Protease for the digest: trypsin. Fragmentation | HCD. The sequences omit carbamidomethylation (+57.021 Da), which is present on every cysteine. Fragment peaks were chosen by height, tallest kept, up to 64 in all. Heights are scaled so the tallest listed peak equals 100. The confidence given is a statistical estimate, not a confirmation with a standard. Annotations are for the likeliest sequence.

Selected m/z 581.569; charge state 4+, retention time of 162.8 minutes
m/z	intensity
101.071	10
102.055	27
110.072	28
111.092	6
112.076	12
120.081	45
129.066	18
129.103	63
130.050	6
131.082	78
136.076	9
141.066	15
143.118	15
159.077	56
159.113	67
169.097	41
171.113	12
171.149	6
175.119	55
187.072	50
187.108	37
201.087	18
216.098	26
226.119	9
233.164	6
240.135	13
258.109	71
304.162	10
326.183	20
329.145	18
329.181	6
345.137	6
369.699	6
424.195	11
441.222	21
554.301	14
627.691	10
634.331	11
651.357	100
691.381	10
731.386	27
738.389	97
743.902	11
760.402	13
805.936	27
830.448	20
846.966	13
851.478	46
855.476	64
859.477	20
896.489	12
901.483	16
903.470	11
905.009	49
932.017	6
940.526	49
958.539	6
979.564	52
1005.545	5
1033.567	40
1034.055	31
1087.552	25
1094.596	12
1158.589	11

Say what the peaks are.
175.119: y1
304.162: y2
441.222: y3
554.301: y4
651.357: y5
326.183: y5++
738.389: y6
369.699: y6++
851.478: y7
979.564: y8
1094.596: y9
805.936: y13++
855.476: y14++
905.009: y15++
940.526: y16++
1033.567: y18++
187.108: b2
424.195: y3-NH3
634.331: y5-NH3
846.966: y14-NH3++
896.489: y15-NH3++
932.017: y16-NH3++
169.097: b2-H2O
240.135: b3-H2O
159.113: a2
101.071: internal AG-CO
129.066: internal AG
131.082: internal SA-CO
141.066: internal SA-H2O
143.118: internal AV-CO
159.077: internal SA
171.113: internal AV
187.072: internal GE
201.087: internal EA
216.098: internal SAG
258.109: internal AGE
329.145: internal AGEA
102.055: imm(E)
110.072: imm(H)
120.081: imm(F)

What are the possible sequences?
VSAGEAVVNRVFDKLSPLHER - 0.99

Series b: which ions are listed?
b2.

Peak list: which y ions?
y1, y2, y3, y4, y5, y6, y7, y8, y9, y13, y14, y15, y16 and y18.